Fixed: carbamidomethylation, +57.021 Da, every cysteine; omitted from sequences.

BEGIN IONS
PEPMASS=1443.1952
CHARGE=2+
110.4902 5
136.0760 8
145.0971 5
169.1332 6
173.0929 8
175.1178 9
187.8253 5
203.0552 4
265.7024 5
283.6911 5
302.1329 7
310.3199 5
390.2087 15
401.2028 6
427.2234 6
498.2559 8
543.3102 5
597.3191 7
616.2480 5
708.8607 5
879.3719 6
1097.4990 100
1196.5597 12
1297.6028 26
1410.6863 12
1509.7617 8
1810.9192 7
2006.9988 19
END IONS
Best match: TAEDYLGEPVTEAVITVPAYFNDSQR
Confidence in the match: 90%
Modified residues: none
Molecular formula: C128H193N31O45
Matched intensity: 83%
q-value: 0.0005
Organism: Cupriavidus necator
Residues the ladder does not order: T1-A2, D4-E8, P9-V10, T11-A13, P18-D23, S24-Q25
Peak assignments:
136.0760  Y immonium
145.0971  a_2
173.0929  b_2
175.1178  y_1
302.1329  b_3
390.2087  y_3
401.2028  VTEA internal
498.2559  PVTEA internal
597.3191  PVTEAV internal
879.3719  b_8
1097.4990  y_9
1196.5597  y_10
1297.6028  y_11
1410.6863  y_12
1509.7617  y_13
1810.9192  y_16
2006.9988  y_18

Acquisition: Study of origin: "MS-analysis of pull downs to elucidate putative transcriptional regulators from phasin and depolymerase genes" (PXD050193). Derived from Cupriavidus necator H16. Recorded for this sample: strain: Re2058/pCB113 (derived from H16); material: promoter pull-down eluate from crude protein extract; medium: mineral salts medium with canola oil and urea; treatment: promoter DNA pull-down. Proteins were digested with trypsin. Measurements were performed with Q Exactive HF as the instrument. Note that fragments of known charge are reported as if singly charged.